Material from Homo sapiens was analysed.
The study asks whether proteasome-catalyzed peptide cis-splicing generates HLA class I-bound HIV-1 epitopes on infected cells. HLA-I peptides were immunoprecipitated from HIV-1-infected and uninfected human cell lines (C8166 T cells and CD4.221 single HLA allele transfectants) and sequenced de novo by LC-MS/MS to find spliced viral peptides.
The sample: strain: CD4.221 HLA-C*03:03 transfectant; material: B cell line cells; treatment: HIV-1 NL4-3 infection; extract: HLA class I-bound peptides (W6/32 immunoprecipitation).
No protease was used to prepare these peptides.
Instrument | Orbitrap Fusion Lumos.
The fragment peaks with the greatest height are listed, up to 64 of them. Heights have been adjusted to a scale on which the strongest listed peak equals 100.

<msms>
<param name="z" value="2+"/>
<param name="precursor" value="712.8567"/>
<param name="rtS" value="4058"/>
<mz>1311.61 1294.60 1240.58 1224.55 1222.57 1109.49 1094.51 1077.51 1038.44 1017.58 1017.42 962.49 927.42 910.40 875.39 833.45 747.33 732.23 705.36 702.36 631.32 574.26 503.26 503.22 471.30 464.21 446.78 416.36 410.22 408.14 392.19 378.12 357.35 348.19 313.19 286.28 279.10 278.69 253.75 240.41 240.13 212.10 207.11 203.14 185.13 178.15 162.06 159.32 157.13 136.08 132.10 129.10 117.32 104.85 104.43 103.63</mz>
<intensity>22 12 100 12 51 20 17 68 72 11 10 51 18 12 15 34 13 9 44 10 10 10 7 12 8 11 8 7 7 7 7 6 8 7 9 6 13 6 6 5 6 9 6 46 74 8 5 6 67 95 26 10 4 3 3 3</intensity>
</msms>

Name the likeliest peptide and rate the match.
#1 LAYDEKPNYQAL: firm

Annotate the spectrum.
| m/z | ion |
|---|---|
| 132.10 | y1 |
| 136.08 | imm(Y) |
| 157.13 | a2 |
| 185.13 | b2 |
| 203.14 | y2 |
| 212.10 | int. PN |
| 279.10 | int. YD |
| 313.19 | y3-18 |
| 348.19 | b3 |
| 408.14 | int. YDE |
| 503.22 | int. PNYQ |
| 503.26 | int. KPNY |
| 574.26 | int. PNYQA |
| 705.36 | y6 |
| 833.45 | y7 |
| 962.49 | y8 |
| 1077.51 | y9 |
| 1094.51 | b9 |
| 1222.57 | b10 |
| 1240.58 | y10 |
| 1294.60 | y11-17 |
| 1311.61 | y11 |

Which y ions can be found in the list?
y1, y2, y6, y7, y8, y9, y10 and y11.

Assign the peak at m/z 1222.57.
What appears at m/z 1222.57 is b10, namely the first 10 residues (LAYDEKPNYQ), charge 1+.

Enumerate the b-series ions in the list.
b2, b3, b9 and b10.